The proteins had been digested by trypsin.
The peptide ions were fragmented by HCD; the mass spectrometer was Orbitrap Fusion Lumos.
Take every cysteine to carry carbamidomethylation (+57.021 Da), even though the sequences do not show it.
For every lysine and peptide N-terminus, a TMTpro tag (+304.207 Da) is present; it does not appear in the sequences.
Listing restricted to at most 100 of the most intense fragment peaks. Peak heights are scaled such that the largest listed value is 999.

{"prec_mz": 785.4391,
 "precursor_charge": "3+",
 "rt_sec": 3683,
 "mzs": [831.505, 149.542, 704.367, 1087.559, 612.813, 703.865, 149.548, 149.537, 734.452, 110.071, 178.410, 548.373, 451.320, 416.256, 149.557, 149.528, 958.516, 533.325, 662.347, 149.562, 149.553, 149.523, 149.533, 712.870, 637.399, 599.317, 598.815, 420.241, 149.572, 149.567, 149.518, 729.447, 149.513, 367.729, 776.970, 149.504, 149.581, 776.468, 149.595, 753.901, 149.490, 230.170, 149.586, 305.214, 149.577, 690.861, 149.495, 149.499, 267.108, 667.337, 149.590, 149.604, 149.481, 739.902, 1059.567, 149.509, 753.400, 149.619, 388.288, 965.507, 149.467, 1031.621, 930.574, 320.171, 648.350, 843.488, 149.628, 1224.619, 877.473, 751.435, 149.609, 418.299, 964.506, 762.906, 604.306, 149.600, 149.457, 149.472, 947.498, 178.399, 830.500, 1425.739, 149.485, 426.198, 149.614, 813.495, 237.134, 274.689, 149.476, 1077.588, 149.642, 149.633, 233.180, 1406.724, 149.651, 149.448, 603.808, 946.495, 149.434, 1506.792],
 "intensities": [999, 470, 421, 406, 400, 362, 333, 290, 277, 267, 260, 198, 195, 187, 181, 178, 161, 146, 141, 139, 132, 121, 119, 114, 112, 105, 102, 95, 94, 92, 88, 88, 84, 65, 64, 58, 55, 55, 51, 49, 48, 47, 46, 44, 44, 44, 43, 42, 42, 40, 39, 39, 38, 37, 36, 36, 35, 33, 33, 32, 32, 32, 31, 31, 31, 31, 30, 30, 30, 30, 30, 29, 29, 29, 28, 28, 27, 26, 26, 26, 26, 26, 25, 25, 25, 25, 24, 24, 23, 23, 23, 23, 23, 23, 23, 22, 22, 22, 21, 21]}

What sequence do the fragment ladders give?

Precursor at m/z 785.4391 and 3+, hence neutral mass 2353.295 Da.

y ladder, read from the C-terminal end, beginning with water plus a proton (19.018):
y1 451.320: +432.302 = K(+304.21)
y2 637.399: +186.079 = W
y3 734.452: +97.053 = P
y4 831.505: +97.053 = P
y5 930.574: +99.069 = V
y6 1031.621: +101.047 = T
Gap from the last y ion to MH+: 1322.68 = unidentified residues

b ions, from the N-terminus, starting at a proton (1.007):
b1 420.241: +419.234 = D with the terminal +304.21
b2 533.325: +113.084 = L/I
b4 729.447: +196.122 = possibly P + V
b5 843.488: +114.041 = N
b6 958.516: +115.028 = D
b7 1087.559: +129.043 = E
b8 1224.619: +137.060 = H

Across the two ladders, b 1224.619 to the complement of y 1031.621: 99.07 = V

Putting the steps together: DL[196.122]NDEHVTVPPWK. This is not a full sequence. Leu and Ile weigh the same, so both are written L.

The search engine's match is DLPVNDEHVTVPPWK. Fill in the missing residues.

The gap of 196.122 is PV, calculated 196.121.
Total: 2353.293 Da calculated, 2353.295 Da from the precursor.

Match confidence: secure, 99%
Fragment annotation:
ion	m/z
y4	831.505
b10-H2O(2+) 13C	704.367
b7	1087.559
b8(2+)	612.813
b10-H2O(2+)	703.865
y3	734.452
imm H	110.071
y1	451.320
y4(2+)	416.256
b6	958.516
b2	533.325
b9(2+)	662.347
b10(2+)	712.870
y2	637.399
b1	420.241
b4	729.447
y3(2+)	367.729
b11-H2O(2+) 13C	753.901
cleaved tag	305.214
internal EH	267.108
a7	1059.567
b11-H2O(2+)	753.400
y6	1031.621
y5	930.574
b5	843.488
b8	1224.619
b8-H2O(2+) 13C	604.306
internal PVND	426.198
y4-H2O	813.495
internal HV	237.134
b10-H2O	1406.724
b8-H2O(2+)	603.808